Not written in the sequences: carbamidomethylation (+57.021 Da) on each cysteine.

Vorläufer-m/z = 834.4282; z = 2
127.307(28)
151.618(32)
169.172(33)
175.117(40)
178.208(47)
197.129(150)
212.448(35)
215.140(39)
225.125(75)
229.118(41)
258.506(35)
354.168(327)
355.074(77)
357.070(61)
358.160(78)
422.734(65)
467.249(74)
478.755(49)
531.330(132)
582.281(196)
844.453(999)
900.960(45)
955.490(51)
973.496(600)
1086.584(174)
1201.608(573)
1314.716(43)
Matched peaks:
175.117 y1+ +R
531.330 y4+ +KVE
844.453 y7+ +PTD
422.734 y7++
973.496 y8+ +E
1086.584 y9+ +I
1201.608 y10+ +D
1314.716 y11+ +I
225.125 b2+ +(-18.01)-EI
354.168 b3+ +E
467.249 b4+ +I
582.281 b5+ +D
955.490 y8-H2O+
197.129 a2+
229.118 int ID
358.160 int EID
Sequence: (-18.01)-EIEIDIEPTDKVER [0.75]
Measured neutral mass: 1666.842 Da

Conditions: Species listed for the study: Spodoptera frugiperda and Trichoplusia ni. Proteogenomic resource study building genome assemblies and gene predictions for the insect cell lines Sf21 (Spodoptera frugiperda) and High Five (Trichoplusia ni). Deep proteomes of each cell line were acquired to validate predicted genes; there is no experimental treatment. Conditions of this sample: strain: High Five; material: cells; extract: tryptic peptides, high pH reversed-phase prefractionated; method: MaxQuant Andromeda peak list, HCD FTMS. Digested with trypsin. The software merged each recognised isotope cluster into one peak at charge 1.